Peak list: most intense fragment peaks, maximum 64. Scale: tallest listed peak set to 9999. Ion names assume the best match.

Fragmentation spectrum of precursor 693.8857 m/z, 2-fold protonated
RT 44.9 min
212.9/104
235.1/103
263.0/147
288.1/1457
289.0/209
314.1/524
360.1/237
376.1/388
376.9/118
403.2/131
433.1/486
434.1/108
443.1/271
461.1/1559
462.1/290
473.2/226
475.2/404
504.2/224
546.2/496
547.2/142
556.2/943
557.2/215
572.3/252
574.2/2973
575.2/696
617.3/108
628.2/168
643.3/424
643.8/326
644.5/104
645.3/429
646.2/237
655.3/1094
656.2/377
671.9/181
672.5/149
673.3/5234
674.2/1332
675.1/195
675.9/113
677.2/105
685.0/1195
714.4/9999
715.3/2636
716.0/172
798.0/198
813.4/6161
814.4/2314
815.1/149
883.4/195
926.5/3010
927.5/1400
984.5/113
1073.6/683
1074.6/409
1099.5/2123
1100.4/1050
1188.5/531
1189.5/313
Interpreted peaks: y2 (288.1), y3 (403.2), y4 (504.2), y5 (617.3), y6 (714.4), y7 (813.4), y8 (926.5), y9 (1073.6), y10 (1188.5), y11(2+) (643.3), b3 (314.1), b4 (461.1), b5 (574.2), b6 (673.3), b8 (883.4), b9 (984.5), b10 (1099.5), b4-18 (443.1), b5-18 (556.2), b6-18 (655.3), a4 (433.1), a5 (546.2), a6 (645.3), parent-18(2+) (685.0), b4 isotope (462.1), b5 isotope (575.2), b6-18 isotope (656.2), b6 isotope (674.2), y6 isotope (715.3), y7 isotope (814.4), y8 isotope (927.5), y9 isotope (1074.6), b10 isotope (1100.4), y10 isotope (1189.5)
Matches:
* TPDFIVPLTDLR | 0.99
PTMs: none; Theoretical neutral mass: 1385.7555 Da; Mass error: +1.0 ppm; Matched intensity: 92%; Bonds covered: 10 of 11; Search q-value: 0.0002; From protein: Apolipoprotein B-100 (APOB, P04114); Residues: 2614-2625; Organism: Homo sapiens

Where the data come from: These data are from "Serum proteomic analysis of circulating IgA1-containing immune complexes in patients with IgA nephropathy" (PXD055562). Sample organism: Homo sapiens. Digestion was done with trypsin. Instrument | LTQ Orbitrap Velos. Fragment tolerance: 0.5 m/z.